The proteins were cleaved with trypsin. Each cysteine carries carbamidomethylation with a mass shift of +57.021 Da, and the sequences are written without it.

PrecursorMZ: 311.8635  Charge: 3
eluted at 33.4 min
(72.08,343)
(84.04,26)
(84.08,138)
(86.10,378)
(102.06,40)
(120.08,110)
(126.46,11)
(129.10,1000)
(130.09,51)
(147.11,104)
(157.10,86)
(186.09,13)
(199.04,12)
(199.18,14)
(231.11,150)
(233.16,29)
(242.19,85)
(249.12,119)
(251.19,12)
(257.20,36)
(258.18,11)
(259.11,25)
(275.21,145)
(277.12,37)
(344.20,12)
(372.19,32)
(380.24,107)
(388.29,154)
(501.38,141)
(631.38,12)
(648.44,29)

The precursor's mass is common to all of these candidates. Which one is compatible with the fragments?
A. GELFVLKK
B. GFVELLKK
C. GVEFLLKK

C, GVEFLLKK. Series b and y, matched ions: 3 for A, 5 for B and 7 for C.

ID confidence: high, 99%
Peak labels: [(147.11, "y1+ +K"), (275.21, "y2+ +K"), (388.29, "y3+ +L"), (501.38, "y4+ +L"), (251.19, "y4++"), (648.44, "y5+ +F"), (157.10, "b2+ +GV"), (130.09, "y1-NH3+"), (257.20, "y2-H2O+"), (258.18, "y2-NH3+"), (380.24, "y6-H2O++"), (129.10, "a2+"), (242.19, "int. LK"), (249.12, "int. EF-CO"), (259.11, "int. EF-H2O"), (277.12, "int. EF"), (72.08, "imm(V)"), (84.04, "imm(E-H2O)"), (84.08, "imm(K-NH3)"), (86.10, "imm(L/I)"), (102.06, "imm(E)"), (120.08, "imm(F)")]